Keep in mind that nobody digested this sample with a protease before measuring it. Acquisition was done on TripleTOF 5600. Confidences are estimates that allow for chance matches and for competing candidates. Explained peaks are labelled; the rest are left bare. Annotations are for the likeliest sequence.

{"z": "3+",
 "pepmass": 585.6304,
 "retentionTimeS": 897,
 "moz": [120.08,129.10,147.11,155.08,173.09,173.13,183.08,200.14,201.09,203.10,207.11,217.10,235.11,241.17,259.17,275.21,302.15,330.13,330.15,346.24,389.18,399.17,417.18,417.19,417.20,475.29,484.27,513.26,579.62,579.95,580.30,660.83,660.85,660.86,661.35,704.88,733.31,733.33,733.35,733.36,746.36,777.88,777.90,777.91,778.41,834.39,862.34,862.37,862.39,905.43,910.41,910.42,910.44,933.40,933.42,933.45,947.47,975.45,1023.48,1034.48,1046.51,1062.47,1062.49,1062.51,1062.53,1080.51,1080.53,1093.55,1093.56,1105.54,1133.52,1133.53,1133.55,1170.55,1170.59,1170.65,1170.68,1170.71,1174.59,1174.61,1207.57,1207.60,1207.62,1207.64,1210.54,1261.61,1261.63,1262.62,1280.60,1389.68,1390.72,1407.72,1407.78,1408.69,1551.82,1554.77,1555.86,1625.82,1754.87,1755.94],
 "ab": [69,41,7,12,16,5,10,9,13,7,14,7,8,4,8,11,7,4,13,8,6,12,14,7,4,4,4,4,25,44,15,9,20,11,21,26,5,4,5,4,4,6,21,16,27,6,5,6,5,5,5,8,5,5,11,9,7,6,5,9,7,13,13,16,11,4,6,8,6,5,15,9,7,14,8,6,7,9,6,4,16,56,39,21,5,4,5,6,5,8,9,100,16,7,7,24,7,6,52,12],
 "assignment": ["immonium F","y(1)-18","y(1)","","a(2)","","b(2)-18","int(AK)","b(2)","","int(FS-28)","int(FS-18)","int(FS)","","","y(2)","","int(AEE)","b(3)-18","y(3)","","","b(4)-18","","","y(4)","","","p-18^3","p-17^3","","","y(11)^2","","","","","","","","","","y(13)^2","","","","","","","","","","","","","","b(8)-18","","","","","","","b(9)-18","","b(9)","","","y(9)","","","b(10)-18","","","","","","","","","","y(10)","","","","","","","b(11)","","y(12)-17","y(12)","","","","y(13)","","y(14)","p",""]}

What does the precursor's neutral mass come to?
Take the m/z, subtract 1.00728, multiply what remains by 3, and you get 1753.869 Da.

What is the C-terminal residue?
K (lysine).

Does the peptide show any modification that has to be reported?
None.

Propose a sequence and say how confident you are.
EAFSINFRDAEEAKK, confident, 99%

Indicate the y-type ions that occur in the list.
y1, y2, y3, y4, y9, y10, y11, y12, y13 and y14.

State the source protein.
Alpha-1-antiproteinase (SERPINA1, P34955, Bos taurus), residues 163 to 177.